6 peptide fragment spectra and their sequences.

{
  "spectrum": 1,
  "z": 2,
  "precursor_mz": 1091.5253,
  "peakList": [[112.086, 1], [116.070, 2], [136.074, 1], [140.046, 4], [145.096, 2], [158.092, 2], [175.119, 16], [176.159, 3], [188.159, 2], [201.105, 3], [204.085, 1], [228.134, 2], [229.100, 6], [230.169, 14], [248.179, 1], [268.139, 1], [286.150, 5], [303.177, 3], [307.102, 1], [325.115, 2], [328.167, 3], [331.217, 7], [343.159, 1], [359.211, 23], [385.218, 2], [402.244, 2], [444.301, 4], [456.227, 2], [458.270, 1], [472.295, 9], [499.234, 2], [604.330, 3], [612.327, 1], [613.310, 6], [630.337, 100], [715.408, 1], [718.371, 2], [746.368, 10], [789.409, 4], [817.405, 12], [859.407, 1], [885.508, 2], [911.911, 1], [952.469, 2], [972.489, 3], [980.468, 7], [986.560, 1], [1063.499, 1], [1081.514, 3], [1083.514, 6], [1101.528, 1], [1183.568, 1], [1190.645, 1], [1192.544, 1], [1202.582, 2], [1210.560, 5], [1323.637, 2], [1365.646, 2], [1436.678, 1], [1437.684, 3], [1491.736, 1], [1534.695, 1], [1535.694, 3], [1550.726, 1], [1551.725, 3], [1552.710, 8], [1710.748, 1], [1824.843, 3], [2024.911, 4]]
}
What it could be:
- (tmt)-EIC(cam)NAYTELNDPMVQR (99%)
PTMs: a TMT 6/10/11-plex tag on the N-terminus and carbamidomethylation on C3
Molecular formula: C89[13C]4H149N24[15N]O31S2
Precursor mass error: -1.7 ppm
Matched intensity: 88%
Peak identities: 175.12 (y1) | 303.18 (y2) | 402.24 (y3) | 630.34 (y5) | 859.41 (y7) | 972.49 (y8) | 1101.53 (y9) | 1202.58 (y10) | 1365.65 (y11) | 1436.68 (y12) | 1550.73 (y13) | 1710.75 (y14) | 359.21 (b1) | 472.30 (b2) | 746.37 (b4) | 817.41 (b5) | 980.47 (b6) | 1081.51 (b7) | 1210.56 (b8) | 1323.64 (b9) | 1437.68 (b10) | 1552.71 (b11) | 158.09 (y1-NH3) | 286.15 (y2-NH3) | 385.22 (y3-NH3) | 613.31 (y5-NH3) | 1083.51 (y9-H2O) | 1063.50 (b7-H2O) | 1192.54 (b8-H2O) | 1534.70 (b11-H2O) | 1535.69 (b11-NH3) | 331.22 (a1) | 444.30 (a2) | 604.33 (a3) | 718.37 (a4) | 789.41 (a5) | 952.47 (a6) | 201.11 (internal PM-CO) | 228.13 (internal LN) | 229.10 (internal PM) | 328.17 (internal PMV) | 343.16 (internal LND) | 456.23 (internal PMVQ) | 112.09 (immonium R-NH3) | 136.07 (immonium Y) | 230.17 (whole tag)

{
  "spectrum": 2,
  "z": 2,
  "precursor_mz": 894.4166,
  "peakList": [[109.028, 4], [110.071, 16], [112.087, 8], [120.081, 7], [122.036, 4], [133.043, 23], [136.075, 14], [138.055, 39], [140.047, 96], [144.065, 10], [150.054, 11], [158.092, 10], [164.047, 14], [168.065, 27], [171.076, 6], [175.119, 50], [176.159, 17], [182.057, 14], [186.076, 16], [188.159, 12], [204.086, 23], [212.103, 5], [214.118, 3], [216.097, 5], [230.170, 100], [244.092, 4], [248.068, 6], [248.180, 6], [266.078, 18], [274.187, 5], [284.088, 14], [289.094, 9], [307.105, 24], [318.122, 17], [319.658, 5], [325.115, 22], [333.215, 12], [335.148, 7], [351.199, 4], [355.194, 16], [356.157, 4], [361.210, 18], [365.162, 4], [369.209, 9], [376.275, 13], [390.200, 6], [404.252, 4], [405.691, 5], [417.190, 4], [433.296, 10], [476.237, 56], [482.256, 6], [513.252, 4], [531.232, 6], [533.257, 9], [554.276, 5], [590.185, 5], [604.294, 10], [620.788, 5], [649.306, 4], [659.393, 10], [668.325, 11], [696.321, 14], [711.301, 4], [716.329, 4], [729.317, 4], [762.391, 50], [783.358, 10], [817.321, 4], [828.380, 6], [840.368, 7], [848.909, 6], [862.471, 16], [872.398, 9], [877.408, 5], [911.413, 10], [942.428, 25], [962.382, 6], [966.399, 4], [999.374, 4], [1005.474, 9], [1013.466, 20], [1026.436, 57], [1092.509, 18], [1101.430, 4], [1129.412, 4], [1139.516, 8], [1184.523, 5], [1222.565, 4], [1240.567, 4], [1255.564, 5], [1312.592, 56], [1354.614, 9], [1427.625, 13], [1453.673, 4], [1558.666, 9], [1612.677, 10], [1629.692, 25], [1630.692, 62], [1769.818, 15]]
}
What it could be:
- (tmt)-MDGYSGADITNVC(cam)R (99%)
PTMs: a TMT 6/10/11-plex tag on the N-terminus and carbamidomethylation on C13
Molecular formula: C70[13C]4H119N20[15N]O26S2
Precursor mass error: +0.3 ppm
Matched intensity: 45%
Peak identities: 175.12 (y1) | 335.15 (y2) | 649.31 (y5) | 762.39 (y6) | 877.41 (y7) | 1005.47 (y9) | 1092.51 (y10) | 1255.56 (y11) | 1312.59 (y12) | 1427.63 (y13) | 361.21 (b1) | 476.24 (b2) | 533.26 (b3) | 696.32 (b4) | 783.36 (b5) | 840.37 (b6) | 911.41 (b7) | 1026.44 (b8) | 1139.52 (b9) | 1240.57 (b10) | 1354.61 (b11) | 1453.67 (b12) | 158.09 (y1-NH3) | 318.12 (y2-NH3) | 417.19 (y3-NH3) | 531.23 (y4-NH3) | 1222.57 (b10-H2O) | 333.22 (a1) | 668.33 (a4) | 216.10 (internal SGA) | 244.09 (internal GAD) | 112.09 (immonium R-NH3) | 133.04 (immonium C(cam)) | 136.08 (immonium Y) | 230.17 (whole tag)

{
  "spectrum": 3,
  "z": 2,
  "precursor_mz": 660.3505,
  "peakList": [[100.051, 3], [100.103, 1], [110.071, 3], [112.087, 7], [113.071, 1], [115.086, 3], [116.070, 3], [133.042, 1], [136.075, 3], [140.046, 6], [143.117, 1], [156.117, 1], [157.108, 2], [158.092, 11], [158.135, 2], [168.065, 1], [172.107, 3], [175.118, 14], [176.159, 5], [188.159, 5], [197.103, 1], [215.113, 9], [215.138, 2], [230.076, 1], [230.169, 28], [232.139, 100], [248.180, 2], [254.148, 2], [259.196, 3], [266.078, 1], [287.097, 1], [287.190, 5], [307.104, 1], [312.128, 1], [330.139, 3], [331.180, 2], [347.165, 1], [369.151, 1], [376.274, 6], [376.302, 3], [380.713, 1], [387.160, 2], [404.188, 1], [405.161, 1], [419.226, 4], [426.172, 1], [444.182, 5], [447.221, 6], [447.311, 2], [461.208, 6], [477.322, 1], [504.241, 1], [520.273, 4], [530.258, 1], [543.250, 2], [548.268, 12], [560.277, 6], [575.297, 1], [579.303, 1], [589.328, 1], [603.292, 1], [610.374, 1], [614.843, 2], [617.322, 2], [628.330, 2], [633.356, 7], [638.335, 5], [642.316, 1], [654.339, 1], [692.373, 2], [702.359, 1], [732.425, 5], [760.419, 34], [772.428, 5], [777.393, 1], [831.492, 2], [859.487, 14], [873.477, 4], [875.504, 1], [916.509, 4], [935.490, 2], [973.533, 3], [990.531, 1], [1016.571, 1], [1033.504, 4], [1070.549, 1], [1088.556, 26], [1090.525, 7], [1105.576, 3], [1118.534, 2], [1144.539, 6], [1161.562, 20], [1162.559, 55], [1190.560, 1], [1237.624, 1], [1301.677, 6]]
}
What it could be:
- (tmt)-GC(cam)TLVVGGDGR (99%)
PTMs: a TMT 6/10/11-plex tag on the N-terminus and carbamidomethylation on C2
Molecular formula: C51[13C]4H95N16[15N]O18S
Precursor mass error: -0.1 ppm
Matched intensity: 63%
Peak identities: 175.12 (y1) | 232.14 (y2) | 347.17 (y3) | 404.19 (y4) | 461.21 (y5) | 560.28 (y6) | 772.43 (y8) | 873.48 (y9) | 1033.50 (y10) | 287.19 (b1) | 447.22 (b2) | 548.27 (b3) | 760.42 (b5) | 859.49 (b6) | 916.51 (b7) | 973.53 (b8) | 1088.56 (b9) | 157.11 (y1-H2O) | 158.09 (y1-NH3) | 215.11 (y2-NH3) | 330.14 (y3-NH3) | 387.16 (y4-NH3) | 444.18 (y5-NH3) | 543.25 (y6-NH3) | 642.32 (y7-NH3) | 530.26 (b3-H2O) | 1070.55 (b9-H2O) | 259.20 (a1) | 419.23 (a2) | 520.27 (a3) | 732.43 (a5) | 831.49 (a6) | 215.14 (internal TL) | 230.08 (internal GGD) | 287.10 (internal GGDG) | 112.09 (immonium R-NH3) | 133.04 (immonium C(cam)) | 230.17 (whole tag)

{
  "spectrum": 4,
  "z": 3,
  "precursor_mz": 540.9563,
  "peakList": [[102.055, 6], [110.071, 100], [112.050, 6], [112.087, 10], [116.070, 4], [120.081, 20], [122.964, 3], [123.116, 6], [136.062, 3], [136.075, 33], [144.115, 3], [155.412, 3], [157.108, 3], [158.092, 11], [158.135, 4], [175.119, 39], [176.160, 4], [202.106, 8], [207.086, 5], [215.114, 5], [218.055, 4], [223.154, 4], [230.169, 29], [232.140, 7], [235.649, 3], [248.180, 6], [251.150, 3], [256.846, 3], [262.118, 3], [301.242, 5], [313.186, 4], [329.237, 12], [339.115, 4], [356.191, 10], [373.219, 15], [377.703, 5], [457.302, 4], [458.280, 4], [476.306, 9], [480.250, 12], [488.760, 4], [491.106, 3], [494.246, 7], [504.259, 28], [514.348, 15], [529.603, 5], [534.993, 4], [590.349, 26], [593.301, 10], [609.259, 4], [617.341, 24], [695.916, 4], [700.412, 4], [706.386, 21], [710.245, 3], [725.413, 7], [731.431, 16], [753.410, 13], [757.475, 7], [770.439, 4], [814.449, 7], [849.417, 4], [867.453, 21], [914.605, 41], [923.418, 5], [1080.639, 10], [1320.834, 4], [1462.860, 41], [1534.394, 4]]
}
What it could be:
- (tmt)-VFNYNHLMPTR (99%)
PTMs: a TMT 6/10/11-plex tag on the N-terminus
Molecular formula: C71[13C]4H114N19[15N]O18S
Precursor mass error: +1.6 ppm
Matched intensity: 57%
Peak identities: 175.12 (y1) | 373.22 (y3) | 504.26 (y4) | 617.34 (y5) | 377.70 (y6++) | 329.24 (b1) | 476.31 (b2) | 590.35 (b3) | 753.41 (b4) | 867.45 (b5) | 157.11 (y1-H2O) | 158.09 (y1-NH3) | 356.19 (y3-NH3) | 494.25 (b6-NH3++) | 301.24 (a1) | 725.41 (a4) | 223.15 (internal HL-CO) | 251.15 (internal HL) | 262.12 (internal FN) | 110.07 (immonium H) | 112.09 (immonium R-NH3) | 120.08 (immonium F) | 136.08 (immonium Y) | 230.17 (whole tag)

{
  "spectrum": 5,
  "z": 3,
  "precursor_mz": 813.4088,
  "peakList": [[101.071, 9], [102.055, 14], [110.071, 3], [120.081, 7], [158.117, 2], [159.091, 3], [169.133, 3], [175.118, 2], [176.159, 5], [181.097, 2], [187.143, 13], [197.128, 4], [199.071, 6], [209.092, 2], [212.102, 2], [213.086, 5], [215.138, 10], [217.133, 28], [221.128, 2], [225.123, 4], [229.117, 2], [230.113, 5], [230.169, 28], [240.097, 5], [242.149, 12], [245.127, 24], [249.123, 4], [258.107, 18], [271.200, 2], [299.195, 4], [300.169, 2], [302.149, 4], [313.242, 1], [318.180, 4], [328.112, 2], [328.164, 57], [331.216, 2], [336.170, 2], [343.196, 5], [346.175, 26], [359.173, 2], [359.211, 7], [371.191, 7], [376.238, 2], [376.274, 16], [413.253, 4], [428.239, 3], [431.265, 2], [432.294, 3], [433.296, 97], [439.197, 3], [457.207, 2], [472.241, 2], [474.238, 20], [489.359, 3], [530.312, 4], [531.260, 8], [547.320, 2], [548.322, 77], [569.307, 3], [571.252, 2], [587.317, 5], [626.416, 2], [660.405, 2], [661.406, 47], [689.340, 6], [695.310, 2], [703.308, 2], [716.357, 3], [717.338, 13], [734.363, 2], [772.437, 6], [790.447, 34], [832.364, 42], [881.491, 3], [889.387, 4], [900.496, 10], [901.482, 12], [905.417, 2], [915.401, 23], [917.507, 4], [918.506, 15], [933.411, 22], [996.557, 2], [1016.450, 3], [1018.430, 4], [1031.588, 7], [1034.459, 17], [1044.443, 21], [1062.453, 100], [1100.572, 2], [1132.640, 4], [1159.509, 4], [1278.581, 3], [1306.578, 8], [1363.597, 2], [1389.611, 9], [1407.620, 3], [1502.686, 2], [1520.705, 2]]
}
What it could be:
- (tmt)-EDGWDTEPFTLQEIDGK(tmt) (99%)
PTMs: a TMT 6/10/11-plex tag on the N-terminus and a TMT 6/10/11-plex tag on K17
Molecular formula: C103[13C]8H166N22[15N]2O37
Precursor mass error: -0.4 ppm
Matched intensity: 89%
Peak identities: 376.27 (y1) | 433.30 (y2) | 548.32 (y3) | 661.41 (y4) | 790.45 (y5) | 918.51 (y6) | 1031.59 (y7) | 1132.64 (y8) | 359.21 (b1) | 474.24 (b2) | 531.26 (b3) | 717.34 (b4) | 832.36 (b5) | 933.41 (b6) | 1062.45 (b7) | 1159.51 (b8) | 1306.58 (b9) | 1407.62 (b10) | 1520.71 (b11) | 530.31 (y3-H2O) | 772.44 (y5-H2O) | 900.50 (y6-H2O) | 901.48 (y6-NH3) | 915.40 (b6-H2O) | 1044.44 (b7-H2O) | 1389.61 (b10-H2O) | 1502.69 (b11-H2O) | 331.22 (a1) | 689.34 (a4) | 905.42 (a6) | 1034.46 (a7) | 1278.58 (a9) | 187.14 (internal TL-CO) | 197.13 (internal TL-H2O) | 215.14 (internal TL) | 217.13 (internal PF-CO) | 221.13 (internal FT-CO) | 229.12 (internal ID) | 230.11 (internal QE-CO) | 240.10 (internal QE-H2O) | 242.15 (internal LQ) | 245.13 (internal PF) | 249.12 (internal FT) | 258.11 (internal QE) | 328.16 (internal PFT-H2O) | 343.20 (internal TLQ) | 346.18 (internal PFT) | 371.19 (internal LQE) | 472.24 (internal TLQE) | 587.32 (internal PFTLQ) | 716.36 (internal PFTLQE) | 101.07 (immonium Q) | 102.06 (immonium E) | 120.08 (immonium F) | 159.09 (immonium W) | 230.17 (whole tag)

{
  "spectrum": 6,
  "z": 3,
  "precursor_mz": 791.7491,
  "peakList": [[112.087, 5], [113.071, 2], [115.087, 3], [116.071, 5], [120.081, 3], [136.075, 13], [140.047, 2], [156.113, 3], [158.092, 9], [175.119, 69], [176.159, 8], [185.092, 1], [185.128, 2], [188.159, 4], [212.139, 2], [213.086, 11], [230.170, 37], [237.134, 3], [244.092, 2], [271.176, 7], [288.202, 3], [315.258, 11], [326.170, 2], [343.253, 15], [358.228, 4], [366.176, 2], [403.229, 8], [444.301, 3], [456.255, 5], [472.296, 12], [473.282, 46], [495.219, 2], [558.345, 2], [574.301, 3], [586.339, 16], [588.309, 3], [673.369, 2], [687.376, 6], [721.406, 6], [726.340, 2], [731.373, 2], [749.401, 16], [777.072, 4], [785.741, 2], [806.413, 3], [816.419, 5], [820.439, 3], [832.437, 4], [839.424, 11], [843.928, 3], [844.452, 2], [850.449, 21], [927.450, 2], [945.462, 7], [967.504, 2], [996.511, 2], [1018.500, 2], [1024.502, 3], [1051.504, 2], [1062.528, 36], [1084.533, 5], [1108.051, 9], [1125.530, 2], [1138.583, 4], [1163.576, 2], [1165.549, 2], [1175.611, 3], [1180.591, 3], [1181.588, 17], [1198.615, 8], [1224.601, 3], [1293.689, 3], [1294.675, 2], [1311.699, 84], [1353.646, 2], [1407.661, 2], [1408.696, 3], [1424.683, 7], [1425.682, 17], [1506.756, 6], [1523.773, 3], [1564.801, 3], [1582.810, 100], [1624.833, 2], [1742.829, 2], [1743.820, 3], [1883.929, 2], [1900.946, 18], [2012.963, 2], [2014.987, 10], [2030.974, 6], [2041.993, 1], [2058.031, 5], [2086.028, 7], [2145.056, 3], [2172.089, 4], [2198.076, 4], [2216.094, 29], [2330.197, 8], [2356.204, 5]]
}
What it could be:
- (tmt)-IENYTPDLPREEVDNAIR (99%)
PTMs: a TMT 6/10/11-plex tag on the N-terminus
Molecular formula: C100[13C]4H166N27[15N]O35
Precursor mass error: +3.4 ppm
Matched intensity: 65%
Peak identities: 175.12 (y1) | 288.20 (y2) | 473.28 (y4) | 588.31 (y5) | 687.38 (y6) | 816.42 (y7) | 945.46 (y8) | 1198.62 (y10) | 1311.70 (y11) | 1523.77 (y13) | 1624.83 (y14) | 2030.97 (y17) | 343.25 (b1) | 472.30 (b2) | 586.34 (b3) | 749.40 (b4) | 850.45 (b5) | 1062.53 (b7) | 1175.61 (b8) | 843.93 (b12++) | 1900.95 (b14) | 2014.99 (b15) | 2086.03 (b16) | 158.09 (y1-NH3) | 271.18 (y2-NH3) | 456.26 (y4-NH3) | 927.45 (y8-H2O) | 1084.53 (y9-NH3) | 1181.59 (y10-NH3) | 1293.69 (y11-H2O) | 1294.68 (y11-NH3) | 1506.76 (y13-NH3) | 2012.96 (y17-H2O) | 832.44 (b5-H2O) | 1883.93 (b14-NH3) | 315.26 (a1) | 444.30 (a2) | 558.35 (a3) | 721.41 (a4) | 2058.03 (a16) | 785.74 (p-H2O+++) | 185.09 (internal PD-CO) | 185.13 (internal AI) | 213.09 (internal PD) | 244.09 (internal EN) | 326.17 (internal PDL) | 726.34 (internal PREEVD) | 112.09 (immonium R-NH3) | 136.08 (immonium Y) | 230.17 (whole tag)

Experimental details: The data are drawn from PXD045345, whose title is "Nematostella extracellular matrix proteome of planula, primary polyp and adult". The sample derives from Nematostella vectensis. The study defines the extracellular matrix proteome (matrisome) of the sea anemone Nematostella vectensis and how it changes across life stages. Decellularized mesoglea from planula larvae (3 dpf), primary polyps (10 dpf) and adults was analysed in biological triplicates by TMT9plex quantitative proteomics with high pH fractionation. Cleavage enzyme: trypsin. Data were collected on Q Exactive.